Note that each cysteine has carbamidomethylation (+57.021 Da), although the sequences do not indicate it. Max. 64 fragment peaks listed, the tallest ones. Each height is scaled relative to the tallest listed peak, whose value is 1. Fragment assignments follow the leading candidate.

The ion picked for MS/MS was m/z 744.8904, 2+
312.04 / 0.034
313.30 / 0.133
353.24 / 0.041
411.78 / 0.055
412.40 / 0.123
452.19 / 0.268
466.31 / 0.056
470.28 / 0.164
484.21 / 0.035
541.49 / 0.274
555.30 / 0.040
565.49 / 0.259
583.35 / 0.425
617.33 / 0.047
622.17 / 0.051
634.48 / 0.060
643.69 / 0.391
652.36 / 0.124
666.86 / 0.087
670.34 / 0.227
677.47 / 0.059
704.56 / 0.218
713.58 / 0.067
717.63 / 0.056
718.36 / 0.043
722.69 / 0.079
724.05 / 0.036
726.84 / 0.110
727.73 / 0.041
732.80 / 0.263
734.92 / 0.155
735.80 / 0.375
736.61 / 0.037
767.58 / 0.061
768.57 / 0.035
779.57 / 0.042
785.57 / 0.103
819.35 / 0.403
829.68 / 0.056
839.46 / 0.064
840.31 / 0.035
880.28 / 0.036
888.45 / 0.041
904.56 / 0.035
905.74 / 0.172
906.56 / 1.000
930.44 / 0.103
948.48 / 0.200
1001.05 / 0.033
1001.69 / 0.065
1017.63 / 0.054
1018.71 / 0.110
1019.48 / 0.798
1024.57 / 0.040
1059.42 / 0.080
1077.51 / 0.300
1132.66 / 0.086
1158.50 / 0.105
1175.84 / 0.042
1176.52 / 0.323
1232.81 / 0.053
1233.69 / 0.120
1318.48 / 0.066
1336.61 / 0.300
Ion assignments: 313.30 y2 +CK(+6), 412.40 y3 +V, 541.49 y4 +E, 704.56 y5 +Y, 819.35 y6 +D, 906.56 y7 +S, 1019.48 y8 +L, 1132.66 y9 +L, 1233.69 y10 +T, 617.33 y10²⁺, 666.86 y11²⁺ +V, 470.28 b5, 583.35 b6 +L, 670.34 b7 +S, 785.57 b8 +D, 948.48 b9 +Y, 1077.51 b10 +E, 1176.52 b11 +V, 1336.61 b12 +C, 888.45 y7-H2O, 452.19 b5-H2O, 565.49 b6-H2O, 652.36 b7-H2O, 767.58 b8-H2O, 930.44 b9-H2O, 1059.42 b10-H2O, 1158.50 b11-H2O, 1318.48 b12-H2O, 555.30 a6, 735.80 precursor-H2O²⁺, 768.57 b8-H2O iso1
Likeliest peptide: GVVTLLSDYEVCK(+6)
Confidence in the match: confident, 99%
PTMs: a heavy SILAC label on K13
Molecular formula: C59[13C]6H107N15O22S
Theoretical neutral mass: 1487.7637 Da
Error: +1.7 ppm
Explained intensity: 73%
Bonds covered: 11 of 12
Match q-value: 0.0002
Neutral mass: 1487.766 Da
Order taken from the database: G1-V2

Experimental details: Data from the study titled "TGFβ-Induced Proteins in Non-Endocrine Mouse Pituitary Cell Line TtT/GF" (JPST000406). The specimen is from Mus musculus. Sample conditions: strain: TtT/GF; material: cultured cells; silac mix: vehicle (light) and TGFβ (heavy); fraction: fraction 4. Digestion of the proteins employed trypsin. The data come from LTQ Orbitrap. MS2 resolution: low (0.5 m/z tolerance).